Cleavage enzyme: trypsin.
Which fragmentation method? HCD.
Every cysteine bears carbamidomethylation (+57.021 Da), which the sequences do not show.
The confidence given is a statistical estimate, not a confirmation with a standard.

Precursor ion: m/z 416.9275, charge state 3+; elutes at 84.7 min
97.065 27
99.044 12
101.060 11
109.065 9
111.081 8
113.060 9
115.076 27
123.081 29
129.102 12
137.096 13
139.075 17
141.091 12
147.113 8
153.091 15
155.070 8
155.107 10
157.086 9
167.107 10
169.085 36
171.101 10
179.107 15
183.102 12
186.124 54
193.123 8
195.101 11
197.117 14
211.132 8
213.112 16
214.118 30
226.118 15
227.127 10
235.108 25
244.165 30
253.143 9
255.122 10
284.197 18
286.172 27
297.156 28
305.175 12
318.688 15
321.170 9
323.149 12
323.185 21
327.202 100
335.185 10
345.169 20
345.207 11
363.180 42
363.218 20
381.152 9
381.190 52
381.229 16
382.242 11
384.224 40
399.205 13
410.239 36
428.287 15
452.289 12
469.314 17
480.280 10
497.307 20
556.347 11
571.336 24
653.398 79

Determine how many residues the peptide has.
12 residues.

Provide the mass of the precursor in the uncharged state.
Neutral mass = 3 × (m/z − 1.00728) = 1247.761 Da.

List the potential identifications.
NVLGLVPQALPK (confidence 99%)

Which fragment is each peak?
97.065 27 unassigned
99.044 12 unassigned
101.060 11 unassigned
109.065 9 unassigned
111.081 8 unassigned
113.060 9 unassigned
115.076 27 unassigned
123.081 29 unassigned
129.102 12 y_1-H2O
137.096 13 unassigned
139.075 17 unassigned
141.091 12 unassigned
147.113 8 y_1
153.091 15 unassigned
155.070 8 unassigned
155.107 10 unassigned
157.086 9 unassigned
167.107 10 unassigned
169.085 36 unassigned
171.101 10 unassigned
179.107 15 unassigned
183.102 12 unassigned
186.124 54 a_2
193.123 8 unassigned
195.101 11 unassigned
197.117 14 unassigned
211.132 8 unassigned
213.112 16 unassigned
214.118 30 b_2
226.118 15 unassigned
227.127 10 unassigned
235.108 25 unassigned
244.165 30 y_2
253.143 9 unassigned
255.122 10 unassigned
284.197 18 internal LGL
286.172 27 unassigned
297.156 28 internal PQA
305.175 12 unassigned
318.688 15 y_6-NH3++
321.170 9 unassigned
323.149 12 unassigned
323.185 21 unassigned
327.202 100 b_3
335.185 10 unassigned
345.169 20 unassigned
345.207 11 unassigned
363.180 42 unassigned
363.218 20 unassigned
381.152 9 unassigned
381.190 52 unassigned
381.229 16 unassigned
382.242 11 unassigned
384.224 40 b_4
399.205 13 unassigned
410.239 36 internal PQAL
428.287 15 y_4
452.289 12 unassigned
469.314 17 a_5
480.280 10 b_5-NH3
497.307 20 b_5
556.347 11 y_5
571.336 24 unassigned
653.398 79 y_6

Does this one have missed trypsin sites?
Missed sites: 0.